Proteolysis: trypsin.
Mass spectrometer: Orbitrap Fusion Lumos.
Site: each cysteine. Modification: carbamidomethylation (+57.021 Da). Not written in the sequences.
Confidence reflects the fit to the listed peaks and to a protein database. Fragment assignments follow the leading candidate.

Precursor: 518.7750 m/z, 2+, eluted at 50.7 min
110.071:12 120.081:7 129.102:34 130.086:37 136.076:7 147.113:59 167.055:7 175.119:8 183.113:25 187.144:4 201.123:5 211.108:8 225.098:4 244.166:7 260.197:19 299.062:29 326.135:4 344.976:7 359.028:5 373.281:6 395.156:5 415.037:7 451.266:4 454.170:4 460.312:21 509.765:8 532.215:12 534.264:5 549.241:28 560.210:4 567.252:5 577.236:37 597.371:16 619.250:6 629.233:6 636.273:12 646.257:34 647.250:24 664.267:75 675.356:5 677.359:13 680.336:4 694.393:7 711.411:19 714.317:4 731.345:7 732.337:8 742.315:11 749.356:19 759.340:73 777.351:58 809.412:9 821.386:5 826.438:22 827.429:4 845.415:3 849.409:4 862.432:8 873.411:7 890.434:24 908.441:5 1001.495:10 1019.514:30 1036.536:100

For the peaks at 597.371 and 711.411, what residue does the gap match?
The interval measures 114.040 and matches asparagine (N), residue mass 114.043.

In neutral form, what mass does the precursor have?
Evaluating 2 × (m/z − 1.00728) gives 1035.535 Da.

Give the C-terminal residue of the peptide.
It is lysine (K).

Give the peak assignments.
1036.54 p, 664.27 b6, 759.34 b7-H2O, 147.11 y1, 777.35 b7, 577.24 b5, 130.09 y1-NH3, 646.26 b6-H2O, 129.10 y1-H2O, 549.24 a5, 183.11 a2, 890.43 b8, 826.44 y7, 460.31 y4, 260.20 y2, 711.41 y6, 749.36 a7, 597.37 y5, 636.27 a6, 110.07 H immonium, 809.41 y7-NH3, 211.11 b2, 509.77 p-H2O++, 873.41 b8-NH3, 694.39 y6-NH3, 373.28 y3, 201.12 int. SL, 225.10 int. HS, 454.17 int. DNHS, 451.27 int. HSLI, 560.21 b5-NH3, 326.14 b3

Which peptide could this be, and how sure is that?
(-17.03)-QVDNHSLIK (confidence 0.99)

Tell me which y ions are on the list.
y1, y2, y3, y4, y5, y6 and y7.

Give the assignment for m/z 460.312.
That's y4 at m/z 460.312, in other words the last 4 residues (SLIK), charge 1+.

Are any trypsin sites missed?
It has none.